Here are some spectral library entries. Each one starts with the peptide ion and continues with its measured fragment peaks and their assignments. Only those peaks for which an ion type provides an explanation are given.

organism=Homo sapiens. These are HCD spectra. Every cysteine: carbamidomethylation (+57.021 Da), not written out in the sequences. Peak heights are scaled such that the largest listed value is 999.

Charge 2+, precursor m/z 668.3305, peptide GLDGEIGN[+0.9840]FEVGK
120.082 285 F immonium
129.103 340 y1-18
130.087 62 y1-17
143.119 685 a2
147.114 179 y1
171.114 324 b2
173.057 54 int DG
187.073 46 int GE
204.136 218 y2
258.146 44 a3
277.121 61 int FE
284.089 55 int DGE-18
286.141 170 b3
302.100 306 int DGE
303.203 306 y3
414.237 67 y4-18
432.248 203 y4
444.213 94 a5
449.169 58 int GN[+0.9840]FE
472.208 226 b5
579.320 379 y5
694.347 199 y6
751.368 999 y7
864.454 730 y8
1165.547 235 y11
Confidence: 99%

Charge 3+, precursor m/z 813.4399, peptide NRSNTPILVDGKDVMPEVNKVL
186.123 90 int GK
209.092 74 int PE-18
227.103 115 int PE
231.170 94 y2
243.145 547 int NK
326.170 101 int PEV
326.662 88 b6-18(2+)
335.665 205 b6(2+)
342.212 200 int VNK
359.265 179 y3
392.207 79 b7(2+)
440.212 152 int PEVN
448.750 234 b8(2+)
473.307 134 y4
568.308 280 int PEVNK
573.273 550 b5
667.376 204 int PEVNKV
696.869 82 b13-18(2+)
705.869 580 b13(2+)
755.402 620 b14(2+)
783.410 999 b7
798.477 469 y7
807.429 180 parent-18(3+)
807.769 338 parent-17(3+)
820.923 646 b15(2+)
896.492 749 b8
933.969 726 b17(2+)
974.499 130 b18-18(2+)
983.504 581 b18(2+)
995.560 563 b9
1032.015 115 b19-17(2+)
1040.525 571 b19(2+)
1104.568 187 b20(2+)
1110.589 552 b10
1143.605 215 y10
1167.608 189 b11
1542.821 75 y14
1640.835 134 b15
Confidence: 99%

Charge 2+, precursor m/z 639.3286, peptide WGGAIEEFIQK
101.071 80 Q immonium
102.056 44 E immonium
120.081 215 F immonium
129.102 104 y1-18
130.086 90 y1-17
147.113 172 y1
159.092 999 W immonium
215.140 20 int IE-28
242.150 56 int IQ
243.133 22 int IE
244.109 133 b2
257.160 89 y2-18
258.144 160 y2-17
259.092 23 int EE
275.171 179 y2
299.171 41 int GGAI
301.129 188 b3
344.172 90 a4
372.166 121 b4
388.256 121 y3
406.160 43 int EEF
519.245 48 int IEEF
535.325 168 y4
630.817 72 parent-17(2+)
664.363 145 y5
775.391 56 y6-18
793.409 268 y6
906.490 189 y7
977.531 81 y8
1034.548 185 y9
1091.574 330 y10
Confidence: 99%

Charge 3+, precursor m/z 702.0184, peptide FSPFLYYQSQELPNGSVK
120.081 302 F immonium
129.103 56 y1-18
130.087 58 y1-17
136.076 699 Y immonium
147.113 64 y1
198.088 64 int QS-18
207.113 144 a2
212.104 70 int PN
216.098 123 int QS
217.134 230 int PF-28
235.108 76 b2
245.129 299 int PF
246.182 44 y2
258.108 40 int QE
269.126 92 int PNG
292.130 219 int YQ
299.139 96 int YY-28
314.150 77 b3-18
327.132 88 int YY
332.160 76 b3
345.141 59 int SQE
356.156 57 int PNGS
358.213 247 int PFL
379.161 36 int YQS
390.236 84 y4
445.246 47 int SPFL
479.232 42 b4
504.279 65 y5
521.279 94 int PFLY
574.302 37 b5-18
583.322 72 y6-18
584.307 70 y6-17
592.316 58 b5
601.332 999 y6
684.341 48 int PFLYY
714.416 215 y7
737.364 84 b6-18
755.372 85 b6
825.452 48 y8-18
843.461 148 y8
971.519 37 y9
1058.552 152 y10
Confidence: 99%

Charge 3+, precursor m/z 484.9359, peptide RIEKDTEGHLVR
110.072 315 H immonium
112.088 62 R-17 immonium
157.110 45 y1-18
158.093 68 y1-17
175.120 670 y1
195.088 247 int GH
203.103 64 int TE-28
231.099 38 int TE
251.150 70 int HL
253.167 81 b2-17
262.669 258 y4(2+)
270.194 96 b2
274.187 428 y2
291.180 181 y5(2+)
308.173 95 int GHL
312.678 162 b5-18(2+)
321.682 71 b5(2+)
371.241 95 a3
381.225 46 b3-18
387.272 816 y3
399.236 521 b3
479.265 59 parent-17(3+)
524.329 326 y4
527.332 100 b4
533.763 59 b9(2+)
581.354 999 y5
624.348 80 b5-18
642.358 489 b5
692.377 55 y6-18
710.399 268 y6
811.444 218 y7
872.454 52 b7
929.475 155 b8
Confidence: 99%

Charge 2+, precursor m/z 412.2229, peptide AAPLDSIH
110.073 340 H immonium
115.088 303 a2
143.083 178 b2
156.079 999 y1
173.130 11 int SI-28
183.116 11 int SI-18
183.152 500 int PL-28
201.125 13 int SI
211.147 173 int PL
229.121 22 int LD
251.154 15 y2-18
269.164 111 y2
298.144 54 int LDS-18
316.154 52 int LDS
326.175 205 int PLD
341.186 480 y6(2+)
356.197 116 y3
453.215 46 y4-18
471.226 628 y4
526.294 61 int PLDSI
566.304 20 y5-18
584.312 589 y5
663.351 15 y6-18
681.365 281 y6
Confidence: 99%